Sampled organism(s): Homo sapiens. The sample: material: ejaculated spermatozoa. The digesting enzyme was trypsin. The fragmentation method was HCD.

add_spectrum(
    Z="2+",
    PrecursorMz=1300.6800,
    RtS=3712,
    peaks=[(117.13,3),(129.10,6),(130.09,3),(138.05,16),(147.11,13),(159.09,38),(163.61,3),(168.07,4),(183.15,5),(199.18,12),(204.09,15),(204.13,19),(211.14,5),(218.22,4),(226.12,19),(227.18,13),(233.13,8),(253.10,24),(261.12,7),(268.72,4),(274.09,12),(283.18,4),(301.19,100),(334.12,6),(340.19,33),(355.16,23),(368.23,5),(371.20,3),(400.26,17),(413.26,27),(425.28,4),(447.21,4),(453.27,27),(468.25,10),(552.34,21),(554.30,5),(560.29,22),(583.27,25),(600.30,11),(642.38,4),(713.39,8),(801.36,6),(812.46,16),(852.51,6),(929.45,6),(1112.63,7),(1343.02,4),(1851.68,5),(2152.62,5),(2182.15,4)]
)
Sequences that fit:
- IIWM[Oxidation]PQELDAFQPYPIEIVPGK - 90%
Modified residues: oxidation on M4
Calculated monoisotopic mass: 2599.3396 Da
Precursor error: +2.2 ppm
Share of listed intensity explained: 77%
Protein match: Serine/threonine/tyrosine-interacting-like protein 1 (STYXL1, Q9Y6J8)
Taxon: Homo sapiens
Stretches of unproven order: P5-Q12, P13-Y14, P15-I16, E17-I18
Ion assignments:
129.10  y1-H2O
130.09  y1-NH3
147.11  y1
159.09  imm(W)
183.15  internal-PI-CO
199.18  a2
204.13  y2
211.14  internal-PI
226.12  internal-PQ
227.18  b2
233.13  internal-PY-CO
261.12  internal-PY
283.18  y3-H2O
301.19  y3
334.12  internal-WM[Oxidation]
340.19  internal-PIE
355.16  internal-PQE
400.26  y4
413.26  b3
447.21  internal-IWM[Oxidation]
453.27  internal-PIEI
468.25  internal-PQEL
552.34  internal-PIEIV
560.29  b4
583.27  internal-PQELD
600.30  internal-PYPIE
642.38  y6
713.39  internal-PYPIEI
852.51  y8
1112.63  y10